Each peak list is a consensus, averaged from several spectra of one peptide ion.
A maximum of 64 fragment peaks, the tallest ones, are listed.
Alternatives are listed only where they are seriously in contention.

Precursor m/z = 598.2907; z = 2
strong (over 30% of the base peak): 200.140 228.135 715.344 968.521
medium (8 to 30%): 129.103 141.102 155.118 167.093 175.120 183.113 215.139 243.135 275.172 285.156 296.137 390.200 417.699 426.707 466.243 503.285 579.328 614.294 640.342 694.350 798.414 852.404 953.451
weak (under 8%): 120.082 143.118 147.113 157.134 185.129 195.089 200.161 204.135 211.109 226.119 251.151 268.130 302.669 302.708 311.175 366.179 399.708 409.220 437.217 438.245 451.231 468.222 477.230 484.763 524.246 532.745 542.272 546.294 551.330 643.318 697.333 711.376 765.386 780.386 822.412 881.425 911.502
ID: LETHTYFER (confidence 99%)
Mods: none
Molecular formula: C54H78N14O17
Bond coverage: 6 of 8
Residues the ladder does not order: L1-E2, F7-E8
Labelled peaks: Imm-F at 120.082, y1 at 175.120, a2 at 215.139, b2 at 243.135, y6-H2O 2+ at 417.699, y6 2+ at 426.707, y3 at 451.231, y7-H2O 2+ at 468.222, y7 2+ at 477.230, y8-H2O 2+ at 532.745, y4 at 614.294, y5-H2O at 697.333, y5 at 715.344, y6 at 852.404, y7 at 953.451

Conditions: Species: Escherichia coli. Which fragmentation method? HCD.